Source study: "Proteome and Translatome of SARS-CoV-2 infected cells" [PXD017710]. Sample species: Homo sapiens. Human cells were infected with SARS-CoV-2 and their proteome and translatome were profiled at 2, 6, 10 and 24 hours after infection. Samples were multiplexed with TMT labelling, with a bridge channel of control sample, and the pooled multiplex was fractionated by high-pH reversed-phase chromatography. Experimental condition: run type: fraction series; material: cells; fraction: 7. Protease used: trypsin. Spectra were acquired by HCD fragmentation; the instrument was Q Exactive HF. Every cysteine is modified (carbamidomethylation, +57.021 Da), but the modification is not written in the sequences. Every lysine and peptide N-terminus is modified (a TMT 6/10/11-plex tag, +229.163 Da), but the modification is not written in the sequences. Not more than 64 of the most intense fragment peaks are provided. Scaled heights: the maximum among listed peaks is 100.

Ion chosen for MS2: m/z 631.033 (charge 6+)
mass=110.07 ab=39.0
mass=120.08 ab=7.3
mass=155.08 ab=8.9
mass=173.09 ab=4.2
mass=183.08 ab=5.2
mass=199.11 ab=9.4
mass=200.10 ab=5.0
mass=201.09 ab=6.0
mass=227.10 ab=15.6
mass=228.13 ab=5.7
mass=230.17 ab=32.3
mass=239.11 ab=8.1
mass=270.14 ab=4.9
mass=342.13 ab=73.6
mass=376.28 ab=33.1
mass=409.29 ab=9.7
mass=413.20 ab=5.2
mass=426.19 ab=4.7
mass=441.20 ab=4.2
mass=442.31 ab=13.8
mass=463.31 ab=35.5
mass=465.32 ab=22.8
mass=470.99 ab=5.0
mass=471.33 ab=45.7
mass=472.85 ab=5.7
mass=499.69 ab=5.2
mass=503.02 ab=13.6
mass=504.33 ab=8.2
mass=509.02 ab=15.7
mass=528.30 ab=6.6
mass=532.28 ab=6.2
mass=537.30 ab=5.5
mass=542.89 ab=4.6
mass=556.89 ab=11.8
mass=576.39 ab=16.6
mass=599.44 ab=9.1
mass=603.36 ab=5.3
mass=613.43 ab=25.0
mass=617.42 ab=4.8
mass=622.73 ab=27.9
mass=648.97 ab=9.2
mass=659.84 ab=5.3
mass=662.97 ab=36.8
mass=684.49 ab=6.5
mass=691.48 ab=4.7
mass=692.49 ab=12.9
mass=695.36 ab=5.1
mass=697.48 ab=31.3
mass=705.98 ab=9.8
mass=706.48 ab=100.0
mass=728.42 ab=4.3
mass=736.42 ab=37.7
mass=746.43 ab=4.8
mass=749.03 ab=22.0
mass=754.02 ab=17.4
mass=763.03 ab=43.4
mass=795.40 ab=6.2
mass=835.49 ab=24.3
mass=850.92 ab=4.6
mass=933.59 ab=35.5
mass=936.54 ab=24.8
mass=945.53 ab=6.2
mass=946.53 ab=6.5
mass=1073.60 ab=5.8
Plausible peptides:
- KKPALVSIPEDVVQAEAGGMHTVCLSK - 99%
Modified residues: only the fixed ones
Formula: C156[13C]16H290N38[15N]4O47S2
Monoisotopic mass: 3780.1453 Da
Matched intensity: 81%
From protein: Regulator of chromosome condensation (RCC1, P18754)
Protein positions: 58-84
Taxon: Homo sapiens
Precursor neutral mass: 3780.154 Da
Explained peaks:
110.07 → imm(H)
173.09 → internal-AE-CO
183.08 → internal-AE-H2O
199.11 → internal-PE-CO
200.10 → internal-QA
201.09 → internal-AE
227.10 → internal-PE
228.13 → internal-VQ
230.17 → whole tag
239.11 → internal-HT
342.13 → internal-PED
376.28 → y1
409.29 → b5(3+)
441.20 → internal-PEDV
442.31 → b6(3+)
463.31 → y2
471.33 → b7(3+)
472.85 → b2(2+)
509.02 → b8(3+)
528.30 → y7-H2O(2+)
537.30 → y7(2+)
556.89 → b4(2+)
576.39 → y3
613.43 → b5(2+)
622.73 → b11(3+)
659.84 → y10(2+)
662.97 → b6(2+)
695.36 → y11(2+)
697.48 → b7-H2O(2+)
706.48 → b7(2+)
736.42 → y4
754.02 → b8-H2O(2+)
763.03 → b8(2+)
795.40 → y13(2+)
835.49 → y5
850.92 → y14-NH3(2+)
933.59 → b11(2+)
936.54 → y6
1073.60 → y7